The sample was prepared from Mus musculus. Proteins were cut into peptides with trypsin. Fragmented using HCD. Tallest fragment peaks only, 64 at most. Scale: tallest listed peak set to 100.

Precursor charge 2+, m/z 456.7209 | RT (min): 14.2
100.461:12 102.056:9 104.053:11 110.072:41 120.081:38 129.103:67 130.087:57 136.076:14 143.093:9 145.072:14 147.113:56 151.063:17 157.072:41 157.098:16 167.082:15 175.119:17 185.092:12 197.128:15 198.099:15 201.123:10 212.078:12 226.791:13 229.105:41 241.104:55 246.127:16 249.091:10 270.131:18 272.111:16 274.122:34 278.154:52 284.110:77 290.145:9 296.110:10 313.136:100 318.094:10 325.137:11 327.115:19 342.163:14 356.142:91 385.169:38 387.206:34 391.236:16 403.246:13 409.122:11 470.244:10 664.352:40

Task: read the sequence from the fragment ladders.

The precursor appears at m/z 456.7209 with charge 2+; its neutral mass is 911.427 Da.

The y-ion series, read from the C-terminus, with a start of 19.018 (water plus a proton):
y1 147.113: +128.095 = K
y2 278.154: +131.041 = M
y3 391.236: +113.082 = L/I
y5 664.352: +273.116 = maybe C(+57.02) + L/I, or S + W; order not shown
Delta mass, final y ion to intact peptide (MH+): 248.08 = maybe M(+15.99) + T; order not shown

Series: b; read from: N-terminus; start: a proton (1.007):
b2 249.091: +248.084 = maybe M(+15.99) + T; order not shown
b3 409.122: +160.031 = C(+57.02)

Given the precursor mass, the b ion at 409.122 and the y ion at 391.236 break bonds that are 113.08 apart: L/I

These steps get as far as (248.084 Da)C(+57.02)LLMK, leaving the gaps open. Each L may be isoleucine.

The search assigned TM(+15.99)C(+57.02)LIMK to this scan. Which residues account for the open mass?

The gap of 248.084 is TM(+15.99), calculated 248.083.
Total: 911.428 Da calculated, 911.427 Da from the precursor.

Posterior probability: 0.99
Annotated peaks:
mz,ion
129.103,y1-H2O
130.087,y1-NH3
147.113,y1
278.154,y2
664.352,y5
387.206,int C(+57.02)LI
391.236,y3
185.092,b2-CH4SO
104.053,imm M
409.122,b3
249.091,b2